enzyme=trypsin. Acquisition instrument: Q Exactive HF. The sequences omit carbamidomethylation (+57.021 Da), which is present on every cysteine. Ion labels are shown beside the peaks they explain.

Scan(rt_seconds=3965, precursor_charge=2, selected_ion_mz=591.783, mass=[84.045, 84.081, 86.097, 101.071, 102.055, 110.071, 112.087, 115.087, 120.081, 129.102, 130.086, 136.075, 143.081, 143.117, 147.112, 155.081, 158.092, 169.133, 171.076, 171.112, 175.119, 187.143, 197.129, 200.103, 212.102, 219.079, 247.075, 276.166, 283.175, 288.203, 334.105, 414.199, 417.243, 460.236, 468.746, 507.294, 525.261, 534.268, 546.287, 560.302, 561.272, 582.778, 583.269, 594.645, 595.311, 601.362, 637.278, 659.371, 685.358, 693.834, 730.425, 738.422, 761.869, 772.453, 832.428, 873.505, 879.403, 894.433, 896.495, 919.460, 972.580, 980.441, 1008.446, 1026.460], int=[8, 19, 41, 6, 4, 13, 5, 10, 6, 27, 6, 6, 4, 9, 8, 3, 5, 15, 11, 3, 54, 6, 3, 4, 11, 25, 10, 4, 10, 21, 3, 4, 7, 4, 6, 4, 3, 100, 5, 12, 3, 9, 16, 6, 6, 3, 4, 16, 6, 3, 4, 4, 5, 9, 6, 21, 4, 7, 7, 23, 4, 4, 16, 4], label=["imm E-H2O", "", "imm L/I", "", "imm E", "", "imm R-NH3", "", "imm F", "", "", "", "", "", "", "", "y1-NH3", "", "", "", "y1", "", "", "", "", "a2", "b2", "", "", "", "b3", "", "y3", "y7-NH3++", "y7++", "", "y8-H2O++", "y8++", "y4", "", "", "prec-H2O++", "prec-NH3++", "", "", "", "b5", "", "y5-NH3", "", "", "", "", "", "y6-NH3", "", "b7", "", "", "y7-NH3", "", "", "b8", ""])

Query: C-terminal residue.
Arginine, symbol R.

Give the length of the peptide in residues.
9 residues in total.

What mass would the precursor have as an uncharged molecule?
1181.551 Da, i.e. (m/z − 1.00728) × 2.

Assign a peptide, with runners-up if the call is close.
DMSFRELER (99%)
Further peaks fit a co-eluting peptide: GGPVTLVGQEVK [z=2] - y1 = 147.112; b3 = 212.102; y5 = 560.302; y6 = 659.371; y7 = 772.453; y8 = 873.505